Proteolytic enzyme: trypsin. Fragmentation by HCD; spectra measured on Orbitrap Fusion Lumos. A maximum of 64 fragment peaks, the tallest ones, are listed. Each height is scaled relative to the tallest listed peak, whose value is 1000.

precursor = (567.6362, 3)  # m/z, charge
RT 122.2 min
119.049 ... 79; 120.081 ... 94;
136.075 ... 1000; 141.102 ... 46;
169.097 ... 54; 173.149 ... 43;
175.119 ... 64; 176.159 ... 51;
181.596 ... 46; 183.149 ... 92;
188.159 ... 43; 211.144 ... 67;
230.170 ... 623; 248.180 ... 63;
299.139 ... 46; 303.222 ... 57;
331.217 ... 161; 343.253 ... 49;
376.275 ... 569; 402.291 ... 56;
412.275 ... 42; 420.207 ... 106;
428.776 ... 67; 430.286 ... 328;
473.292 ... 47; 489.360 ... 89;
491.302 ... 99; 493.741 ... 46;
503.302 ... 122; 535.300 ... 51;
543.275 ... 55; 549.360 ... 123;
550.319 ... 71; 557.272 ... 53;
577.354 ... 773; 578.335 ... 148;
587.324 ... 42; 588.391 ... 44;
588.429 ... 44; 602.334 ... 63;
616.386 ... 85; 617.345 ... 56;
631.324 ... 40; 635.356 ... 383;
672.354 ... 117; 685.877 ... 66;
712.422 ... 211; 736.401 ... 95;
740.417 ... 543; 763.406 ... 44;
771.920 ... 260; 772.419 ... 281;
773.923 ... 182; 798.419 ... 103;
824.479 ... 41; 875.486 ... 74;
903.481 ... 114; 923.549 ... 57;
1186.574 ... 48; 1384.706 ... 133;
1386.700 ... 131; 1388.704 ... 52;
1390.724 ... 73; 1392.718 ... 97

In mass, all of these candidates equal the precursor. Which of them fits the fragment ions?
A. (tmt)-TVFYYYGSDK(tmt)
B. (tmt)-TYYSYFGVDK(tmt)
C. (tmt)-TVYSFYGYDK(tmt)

A, namely (tmt)-TVFYYYGSDK(tmt). b and y ions with a match: 10 for A, 3 for B and 4 for C.

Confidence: 99%
Identified fragments: 120.08 (imm F) | 136.08 (imm Y) | 230.17 (cleaved tag) | 303.22 (a1) | 331.22 (b1) | 376.28 (y1) | 402.29 (a2) | 412.28 (b2-H2O) | 430.29 (b2) | 473.29 (y2-H2O) | 491.30 (y2) | 549.36 (a3) | 577.35 (b3) | 578.34 (y3) | 617.35 (y4-H2O) | 635.36 (y4) | 712.42 (a4) | 740.42 (b4) | 798.42 (y5) | 875.49 (a5) | 903.48 (b5)